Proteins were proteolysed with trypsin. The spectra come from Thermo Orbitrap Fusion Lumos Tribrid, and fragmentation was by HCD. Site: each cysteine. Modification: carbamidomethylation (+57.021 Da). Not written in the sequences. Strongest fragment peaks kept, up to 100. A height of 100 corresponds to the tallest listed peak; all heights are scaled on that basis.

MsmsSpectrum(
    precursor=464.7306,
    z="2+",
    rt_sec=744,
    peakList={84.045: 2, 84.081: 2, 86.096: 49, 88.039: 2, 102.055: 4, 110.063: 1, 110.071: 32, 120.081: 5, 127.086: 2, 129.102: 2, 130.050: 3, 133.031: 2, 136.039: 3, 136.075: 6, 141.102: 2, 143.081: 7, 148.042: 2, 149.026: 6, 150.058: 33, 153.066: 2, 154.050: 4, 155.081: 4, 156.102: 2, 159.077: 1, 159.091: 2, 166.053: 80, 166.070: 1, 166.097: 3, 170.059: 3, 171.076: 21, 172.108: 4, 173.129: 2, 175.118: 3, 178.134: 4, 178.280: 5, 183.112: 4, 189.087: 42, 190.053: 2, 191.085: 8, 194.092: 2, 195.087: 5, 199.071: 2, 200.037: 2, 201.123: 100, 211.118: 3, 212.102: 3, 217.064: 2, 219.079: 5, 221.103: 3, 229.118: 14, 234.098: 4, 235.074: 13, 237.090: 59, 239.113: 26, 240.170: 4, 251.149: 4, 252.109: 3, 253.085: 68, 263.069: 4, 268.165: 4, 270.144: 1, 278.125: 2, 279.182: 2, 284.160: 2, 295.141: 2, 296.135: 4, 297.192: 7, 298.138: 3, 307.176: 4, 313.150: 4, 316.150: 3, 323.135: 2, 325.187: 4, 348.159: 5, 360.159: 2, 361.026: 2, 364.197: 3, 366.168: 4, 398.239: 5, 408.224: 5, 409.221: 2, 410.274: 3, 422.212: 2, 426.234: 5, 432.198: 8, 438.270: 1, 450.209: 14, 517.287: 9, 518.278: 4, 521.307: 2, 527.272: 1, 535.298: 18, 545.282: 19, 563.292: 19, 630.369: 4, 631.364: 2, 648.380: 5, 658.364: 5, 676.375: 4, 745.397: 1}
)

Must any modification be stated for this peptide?
Yes, as follows: oxidation on M9.

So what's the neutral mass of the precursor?
Applying (m/z − 1.00728) × 2 yields 927.447 Da.

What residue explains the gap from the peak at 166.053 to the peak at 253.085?
It works out to 87.032, which fits serine (S) (residue mass 87.032).

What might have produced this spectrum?
HTGPGILSM[Oxidation]
Estimated probability: 95%
Competing matches: HTGPGLLSM[Oxidation] [5%]
Mass alone cannot separate the I and L versions.

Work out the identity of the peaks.
86.096 is Imm-L/I, 102.055 is y1-64, 110.071 is Imm-H, 127.086 is internal GP-28, 148.042 is y1-18, 155.081 is internal GP, 159.077 is internal TG, 166.053 is y1, 173.129 is internal LS-28, 183.112 is internal LS-18, 189.087 is y2-64, 201.123 is internal LS, 211.118 is a2, 212.102 is internal GPG, 221.103 is b2-18, 235.074 is y2-18, 239.113 is b2, 253.085 is y2, 268.165 is internal PGI, 278.125 is b3-18, 296.135 is b3, 313.150 is internal TGPG, 325.187 is internal GPGI, 348.159 is y3-18, 366.168 is y3, 422.212 is a5, 432.198 is b5-18, 450.209 is b5, 535.298 is a6, 545.282 is b6-18, 563.292 is b6, 648.380 is a7, 658.364 is b7-18, 676.375 is b7, 745.397 is b8-18

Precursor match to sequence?
m/z (calc) = 464.7315; error = -1.9 ppm.

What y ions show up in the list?
y1, y2 and y3.

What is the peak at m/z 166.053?
The m/z 166.053 peak is y1, meaning the last residue (M), charge 1+.